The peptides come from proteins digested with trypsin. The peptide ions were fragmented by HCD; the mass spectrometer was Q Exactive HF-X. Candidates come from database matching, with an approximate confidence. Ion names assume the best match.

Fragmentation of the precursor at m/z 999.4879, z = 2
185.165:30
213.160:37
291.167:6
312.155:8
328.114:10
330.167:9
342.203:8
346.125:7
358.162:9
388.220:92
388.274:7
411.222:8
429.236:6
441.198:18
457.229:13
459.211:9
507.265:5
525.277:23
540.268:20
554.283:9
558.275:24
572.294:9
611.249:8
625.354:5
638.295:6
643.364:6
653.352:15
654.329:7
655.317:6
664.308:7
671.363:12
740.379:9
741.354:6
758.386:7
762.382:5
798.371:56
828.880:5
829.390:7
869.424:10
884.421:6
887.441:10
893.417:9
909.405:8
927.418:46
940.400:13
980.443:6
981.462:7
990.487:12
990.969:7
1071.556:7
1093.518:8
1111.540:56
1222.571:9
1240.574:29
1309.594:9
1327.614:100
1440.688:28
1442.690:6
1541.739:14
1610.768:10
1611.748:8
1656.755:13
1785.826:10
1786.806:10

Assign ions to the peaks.
291.167 y3; 388.220 y4; 525.277 y5; 654.329 y6; 741.354 y7; 798.371 y8; 927.418 y9; 1111.540 y11; 1240.574 y12; 1327.614 y13; 664.308 y13(2+); 1440.688 y14; 1541.739 y15; 1656.755 y16; 828.880 y16(2+); 1785.826 y17; 893.417 y17(2+); 213.160 b2; 342.203 b3; 457.229 b4; 558.275 b5; 671.363 b6; 758.386 b7; 887.441 b8; 1071.556 b10; 1610.768 b15; 507.265 y5-H2O; 909.405 y9-H2O; 980.443 y10-H2O; 1093.518 y11-H2O; 1222.571 y12-H2O; 1309.594 y13-H2O; 655.317 y13-H2O(2+); 762.382 y15-H2O(2+); 884.421 y17-H2O(2+); 540.268 b5-H2O; 653.352 b6-H2O; 740.379 b7-H2O; 869.424 b8-H2O; 185.165 a2; 429.236 a4; 643.364 a6; 990.487 precursor-H2O(2+); 990.969 precursor-NH3(2+); 312.155 DTL-H2O internal; 328.114 EDT-H2O internal; 330.167 DTL internal; 346.125 EDT internal; 358.162 LED internal; 459.211 LEDT internal

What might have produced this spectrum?
VLEDTLSELAEGSEHPGSK [0.99]

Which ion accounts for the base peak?
Assignment for m/z 1327.614: y13, i.e. the last 13 residues (SELAEGSEHPGSK), charge 1+.

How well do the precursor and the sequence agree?
Theory gives m/z 999.4867; the error is then +1.2 ppm.

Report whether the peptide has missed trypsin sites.
No site was missed.

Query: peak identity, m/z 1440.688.
The signal at m/z 1440.688 is annotated y14: the last 14 residues (LSELAEGSEHPGSK), charge 1+.